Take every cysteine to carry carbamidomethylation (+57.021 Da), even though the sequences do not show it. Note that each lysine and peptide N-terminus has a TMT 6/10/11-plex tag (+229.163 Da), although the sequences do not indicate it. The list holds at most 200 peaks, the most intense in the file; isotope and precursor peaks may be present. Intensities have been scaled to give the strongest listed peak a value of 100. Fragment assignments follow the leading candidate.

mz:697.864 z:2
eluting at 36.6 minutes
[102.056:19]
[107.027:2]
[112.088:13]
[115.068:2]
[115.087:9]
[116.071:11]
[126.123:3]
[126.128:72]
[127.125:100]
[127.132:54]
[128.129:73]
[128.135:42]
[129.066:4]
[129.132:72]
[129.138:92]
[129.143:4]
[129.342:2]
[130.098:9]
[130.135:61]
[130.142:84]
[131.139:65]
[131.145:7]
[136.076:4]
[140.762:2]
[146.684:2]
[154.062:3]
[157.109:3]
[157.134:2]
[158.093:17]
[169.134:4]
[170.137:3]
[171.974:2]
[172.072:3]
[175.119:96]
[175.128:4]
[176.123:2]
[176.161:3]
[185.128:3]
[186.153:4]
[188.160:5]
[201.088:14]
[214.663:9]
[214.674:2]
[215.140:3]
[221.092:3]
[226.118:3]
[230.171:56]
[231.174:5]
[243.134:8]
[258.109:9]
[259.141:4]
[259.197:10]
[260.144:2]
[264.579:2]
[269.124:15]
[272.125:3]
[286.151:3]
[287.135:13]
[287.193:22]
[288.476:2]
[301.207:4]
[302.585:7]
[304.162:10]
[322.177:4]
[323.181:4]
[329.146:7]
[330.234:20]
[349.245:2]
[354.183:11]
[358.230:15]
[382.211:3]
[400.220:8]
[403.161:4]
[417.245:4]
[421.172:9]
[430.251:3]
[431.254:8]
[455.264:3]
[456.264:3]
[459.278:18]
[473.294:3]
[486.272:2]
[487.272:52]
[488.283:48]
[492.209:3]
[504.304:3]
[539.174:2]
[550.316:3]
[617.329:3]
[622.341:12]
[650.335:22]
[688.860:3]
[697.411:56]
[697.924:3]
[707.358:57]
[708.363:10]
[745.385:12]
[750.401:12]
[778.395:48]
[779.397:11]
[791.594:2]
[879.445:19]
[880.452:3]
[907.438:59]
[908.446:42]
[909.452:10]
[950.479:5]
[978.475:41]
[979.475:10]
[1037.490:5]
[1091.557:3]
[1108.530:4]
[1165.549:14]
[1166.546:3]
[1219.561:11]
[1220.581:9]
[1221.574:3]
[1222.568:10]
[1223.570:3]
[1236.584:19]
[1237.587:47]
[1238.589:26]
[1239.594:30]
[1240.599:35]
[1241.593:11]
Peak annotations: 175.119: y1 +R, 304.162: y2 +E, 417.245: y3 +L, 488.283: y4 +A, 617.329: y5 +E, 745.385: y7 +GA, 1037.490: y9 +EY, 1108.530: y10 +A, 287.193: b1 +G, 358.230: b2 +A, 487.272: b3 +E, 650.335: b4 +Y, 707.358: b5 +G, 778.395: b6 +A, 907.438: b7 +E, 978.475: b8 +A, 1091.557: b9 +L, 157.109: y1-H2O, 158.093: y1-NH3, 286.151: y2-H2O, 287.135: y2-NH3, 400.220: y3-NH3, 259.197: a1, 330.234: a2, 459.278: a3, 622.341: a4, 750.401: a6, 879.445: a7, 950.479: a8, 688.860: prec-H2O^2+, 129.066: internal-GA, 157.134: internal-AL-CO, 185.128: internal-AL, 201.088: internal-AE, 215.140: internal-LE-CO, 221.092: internal-YG, 243.134: internal-LE, 258.109: internal-GAE, 272.125: internal-AEA, 329.146: internal-GAEA, 421.172: internal-AEYG, 102.056: imm E, 112.088: imm R-NH3, 136.076: imm Y, 230.171: intact tag, 126.123: reporter ion, 126.128: reporter ion, 127.125: reporter ion, 127.132: reporter ion, 128.129: reporter ion, 128.135: reporter ion, 129.132: reporter ion, 129.138: reporter ion, 129.143: reporter ion, 130.135: reporter ion, 130.142: reporter ion, 131.139: reporter ion, 131.145: reporter ion, 176.123: y1 isotope, 231.174: intact tag isotope, 708.363: b5 isotope, 779.397: b6 isotope, 880.452: a7 isotope, 908.446: b7 isotope, 909.452: b7 2nd isotope, 979.475: b8 isotope
Peptide candidates:
#1 GAEYGAEALER, very high, 99%
Modified residues: only the fixed ones
Elemental formula: C57[13C]4H96N15[15N]O21
Theoretical neutral mass: 1393.7040 Da
Explained intensity: 78%
Cleavages seen: 10 of 10
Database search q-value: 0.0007

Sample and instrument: The sample was obtained from Mus musculus. Recorded for this sample: material: skeletal muscle. Enzymatic digestion was performed using trypsin. Instrument = Q Exactive HF.